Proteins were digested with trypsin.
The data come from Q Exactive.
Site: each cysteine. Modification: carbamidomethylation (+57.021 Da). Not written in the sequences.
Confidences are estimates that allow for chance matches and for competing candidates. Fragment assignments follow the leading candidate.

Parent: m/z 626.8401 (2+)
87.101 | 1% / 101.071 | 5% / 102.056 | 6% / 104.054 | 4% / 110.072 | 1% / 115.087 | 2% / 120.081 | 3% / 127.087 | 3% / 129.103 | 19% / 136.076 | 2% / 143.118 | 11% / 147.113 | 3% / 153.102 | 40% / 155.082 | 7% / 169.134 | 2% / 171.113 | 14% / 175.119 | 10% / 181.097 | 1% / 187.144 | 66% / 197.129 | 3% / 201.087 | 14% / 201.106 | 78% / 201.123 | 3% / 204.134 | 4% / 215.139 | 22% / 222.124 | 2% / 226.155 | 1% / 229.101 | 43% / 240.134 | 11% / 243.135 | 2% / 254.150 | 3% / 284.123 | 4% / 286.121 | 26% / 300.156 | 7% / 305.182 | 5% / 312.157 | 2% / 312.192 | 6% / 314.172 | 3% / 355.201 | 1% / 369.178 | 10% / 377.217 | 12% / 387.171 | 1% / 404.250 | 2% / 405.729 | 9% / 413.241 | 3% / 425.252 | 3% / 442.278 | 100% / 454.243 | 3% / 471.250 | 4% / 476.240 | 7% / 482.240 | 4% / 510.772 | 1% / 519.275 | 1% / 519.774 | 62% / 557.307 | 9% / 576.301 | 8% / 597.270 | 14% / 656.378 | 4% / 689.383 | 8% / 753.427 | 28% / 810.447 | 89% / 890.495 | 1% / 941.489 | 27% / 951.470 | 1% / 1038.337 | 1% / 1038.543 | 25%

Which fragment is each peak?
175.119 (y1 +R) | 442.278 (y4 +PAV) | 557.307 (y5 +D) | 656.378 (y6 +V) | 753.427 (y7 +P) | 377.217 (y7++) | 810.447 (y8 +G) | 405.729 (y8++) | 941.489 (y9 +M) | 471.250 (y9++) | 1038.543 (y10 +P) | 519.774 (y10++) | 215.139 (b2 +TL) | 312.192 (b3 +P) | 425.252 (y4-NH3) | 510.772 (y10-H2O++) | 197.129 (b2-H2O) | 482.240 (b5-H2O) | 187.144 (a2) | 127.087 (int. GP-CO) | 143.118 (int. AV-CO) | 155.082 (int. GP) | 171.113 (int. AV) | 201.106 (int. PM-CO) | 229.101 (int. PM) | 254.150 (int. GPV) | 284.123 (int. DPA) | 286.121 (int. PMG) | 312.157 (int. PVD) | 369.178 (int. GPVD) | 597.270 (int. PMGPVD) | 104.054 (imm M)

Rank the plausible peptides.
{"TLPMGPVDPAVR": "near certain"}
Probable co-eluting peptide: EKPGEVAEM(ox)TVIGDVTGK, charge 3, m/z 625.98; its peaks: 147.113 (y1) | 204.134 (y2) | 305.182 (y3) | 355.201 (b3) | 404.250 (y4) | 519.275 (y5) | 576.301 (y6) | 689.383 (y7)